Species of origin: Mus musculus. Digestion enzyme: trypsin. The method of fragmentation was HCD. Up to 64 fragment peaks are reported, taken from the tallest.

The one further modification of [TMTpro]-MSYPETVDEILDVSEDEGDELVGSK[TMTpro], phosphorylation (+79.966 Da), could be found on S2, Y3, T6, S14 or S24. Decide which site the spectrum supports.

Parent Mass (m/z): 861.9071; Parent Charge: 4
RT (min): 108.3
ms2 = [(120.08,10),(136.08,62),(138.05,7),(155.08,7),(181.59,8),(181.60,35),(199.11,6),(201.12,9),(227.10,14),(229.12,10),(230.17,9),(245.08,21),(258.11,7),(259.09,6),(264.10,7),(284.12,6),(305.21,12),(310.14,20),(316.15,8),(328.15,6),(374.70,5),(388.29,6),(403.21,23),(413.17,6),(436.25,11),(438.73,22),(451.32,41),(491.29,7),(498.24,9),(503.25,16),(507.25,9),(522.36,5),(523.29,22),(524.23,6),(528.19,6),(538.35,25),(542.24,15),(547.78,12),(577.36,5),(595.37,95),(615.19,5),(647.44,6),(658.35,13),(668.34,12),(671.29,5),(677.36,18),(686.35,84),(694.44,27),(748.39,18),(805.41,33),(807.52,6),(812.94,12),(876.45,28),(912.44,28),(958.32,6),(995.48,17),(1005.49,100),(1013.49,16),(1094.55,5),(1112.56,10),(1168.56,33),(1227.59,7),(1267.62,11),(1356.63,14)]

The modification lies on S14, hence [TMTpro]-MSYPETVDEILDVS[Phospho]EDEGDELVGSK[TMTpro]. Placement on S14 fits b6+ at 1013.49, b7+ at 1112.56 and b9+ at 1356.63; placement on T6 does not. It is S14, and not S24, that fits y2+ at 538.35, y3+ at 595.37 and y4+ at 694.44. Modification at S14 explains b3+ at 686.35, b5+ at 912.44 and b6+ at 1013.49; modification at Y3 does not.

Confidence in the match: confident
Peak labels:
  451.32 y1+
  538.35 y2+
  595.37 y3+
  694.44 y4+
  807.52 y5+
  436.25 b1+
  523.29 b2+
  686.35 b3+
  912.44 b5+
  1013.49 b6+
  1112.56 b7+
  1227.59 b8+
  1356.63 b9+
  577.36 y3-H2O+
  668.34 b3-H2O+
  995.48 b6-H2O+
  1094.55 b7-H2O+
  658.35 a3+
  199.11 internal PE-CO
  201.12 internal TV
  227.10 internal PE
  229.12 internal LD
  245.08 internal DE
  310.14 internal PET-H2O
  316.15 internal TVD
  328.15 internal PET
  542.24 internal PETVD
  671.29 internal PETVDE
  136.08 Y immonium
  305.21 whole tag